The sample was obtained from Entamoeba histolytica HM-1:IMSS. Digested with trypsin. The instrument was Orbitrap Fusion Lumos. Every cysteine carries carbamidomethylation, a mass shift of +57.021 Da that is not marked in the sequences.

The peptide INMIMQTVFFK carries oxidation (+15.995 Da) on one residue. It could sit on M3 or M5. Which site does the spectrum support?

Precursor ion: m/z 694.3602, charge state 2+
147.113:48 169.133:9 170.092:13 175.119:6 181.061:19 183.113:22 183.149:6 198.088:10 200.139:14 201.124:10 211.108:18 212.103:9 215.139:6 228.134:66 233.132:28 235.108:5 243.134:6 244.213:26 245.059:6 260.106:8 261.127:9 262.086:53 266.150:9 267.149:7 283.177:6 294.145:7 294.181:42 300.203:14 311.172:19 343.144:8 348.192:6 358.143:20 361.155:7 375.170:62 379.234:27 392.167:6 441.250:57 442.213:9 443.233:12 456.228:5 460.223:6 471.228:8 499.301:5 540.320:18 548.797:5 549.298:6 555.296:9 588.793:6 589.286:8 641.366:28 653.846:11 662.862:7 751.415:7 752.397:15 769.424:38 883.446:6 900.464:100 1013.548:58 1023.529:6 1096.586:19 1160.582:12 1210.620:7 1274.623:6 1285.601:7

The modification is assigned to M3: INM(ox)IMQTVFFK. Modification at M3 explains b3 at 375.170, y7 at 900.464 and y8 at 1013.548; modification at M5 does not.

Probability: 0.99
Labelled peaks: 147.113 (y1); 183.113 (internal TV-H2O); 200.139 (a2); 201.124 (internal TV); 211.108 (b2-NH3); 228.134 (b2); 233.132 (internal M(ox)I-CO); 260.106 (internal MQ); 261.127 (internal M(ox)I); 262.086 (internal NM(ox)); 294.181 (y2); 311.172 (b3-CH4SO); 343.144 (internal MQT-H2O); 348.192 (internal TVF); 358.143 (b3-NH3); 361.155 (internal MQT); 375.170 (b3); 392.167 (internal M(ox)IM); 441.250 (y3); 460.223 (internal MQTV); 471.228 (b4-NH3); 540.320 (y4); 555.296 (b5-CH4SO); 641.366 (y5); 751.415 (y6-H2O); 752.397 (y6-NH3); 769.424 (y6); 883.446 (y7-NH3); 900.464 (y7); 1013.548 (y8); 1096.586 (y9-CH4SO); 1160.582 (y9); 1274.623 (y10)